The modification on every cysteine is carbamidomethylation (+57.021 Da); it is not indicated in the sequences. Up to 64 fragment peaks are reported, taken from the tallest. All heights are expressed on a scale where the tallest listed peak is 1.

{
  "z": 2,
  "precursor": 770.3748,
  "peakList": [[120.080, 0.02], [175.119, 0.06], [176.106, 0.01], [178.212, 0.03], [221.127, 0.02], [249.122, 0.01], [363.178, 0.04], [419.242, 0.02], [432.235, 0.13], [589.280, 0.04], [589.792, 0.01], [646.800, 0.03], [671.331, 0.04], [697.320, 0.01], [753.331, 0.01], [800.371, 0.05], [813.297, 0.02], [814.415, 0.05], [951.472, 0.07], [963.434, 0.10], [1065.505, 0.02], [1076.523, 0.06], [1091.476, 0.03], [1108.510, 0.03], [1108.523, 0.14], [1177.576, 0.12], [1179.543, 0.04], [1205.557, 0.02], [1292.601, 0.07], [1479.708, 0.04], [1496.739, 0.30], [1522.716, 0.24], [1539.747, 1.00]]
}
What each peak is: 175.119 (y1), 432.235 (y3), 814.415 (y7), 951.472 (y8), 1177.576 (y10), 363.178 (b2), 589.280 (b4), 1108.523 (b9), 1179.543 (b10), 1091.476 (b9-NH3), 1539.747 (precursor)
Interpretation: (carb)-YRPEHGPLDAWR (fairly confident)
Modifications: carbamylation on the N-terminus; Elemental formula: C69H98N22O19; Share of listed intensity explained: 60%; Bonds covered: 6 of 11; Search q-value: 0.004; Neutral mass: 1538.735 Da

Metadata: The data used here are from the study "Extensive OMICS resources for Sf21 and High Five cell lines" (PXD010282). The study's record names Spodoptera frugiperda and Trichoplusia ni. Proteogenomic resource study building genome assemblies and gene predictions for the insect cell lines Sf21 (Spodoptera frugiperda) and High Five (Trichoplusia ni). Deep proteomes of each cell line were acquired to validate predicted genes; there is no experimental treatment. Recorded for this sample: strain: High Five; material: cells; extract: tryptic peptides, high pH reversed-phase prefractionated; method: MaxQuant Andromeda peak list, HCD FTMS. The protein sample was treated with trypsin for digestion. Peaks come from MaxQuant's processed lists, in which most multiply charged fragments are given as 1+.